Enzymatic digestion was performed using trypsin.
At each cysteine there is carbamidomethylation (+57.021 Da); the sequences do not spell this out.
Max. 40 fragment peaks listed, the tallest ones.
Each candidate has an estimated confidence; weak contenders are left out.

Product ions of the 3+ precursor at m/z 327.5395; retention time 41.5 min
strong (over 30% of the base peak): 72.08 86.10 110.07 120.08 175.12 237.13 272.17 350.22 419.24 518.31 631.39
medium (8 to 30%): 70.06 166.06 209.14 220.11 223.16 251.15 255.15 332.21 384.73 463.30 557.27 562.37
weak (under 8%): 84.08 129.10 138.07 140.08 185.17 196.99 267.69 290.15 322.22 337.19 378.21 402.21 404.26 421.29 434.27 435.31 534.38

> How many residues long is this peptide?
It has 8 residues.

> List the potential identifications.
LVHLVFPR (firm)

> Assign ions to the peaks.
y1: 175.12
y2: 272.17
y3: 419.24
y4: 518.31
y5: 631.39
y6^2: 384.73
y7^2: 434.27
b3: 350.22
b4: 463.30
b5: 562.37
y2-17: 255.15
y3-17: 402.21
b3-18: 332.21
a2: 185.17
a3: 322.22
a4: 435.31
a5: 534.38
internal VH-28: 209.14
internal HL-28: 223.16
internal VH: 237.13
internal HL: 251.15
imm. P: 70.06
imm. V: 72.08
imm. L/I: 86.10
imm. H: 110.07
imm. F: 120.08

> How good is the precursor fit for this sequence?
The expected m/z is 327.5395, making the error -0.1 ppm.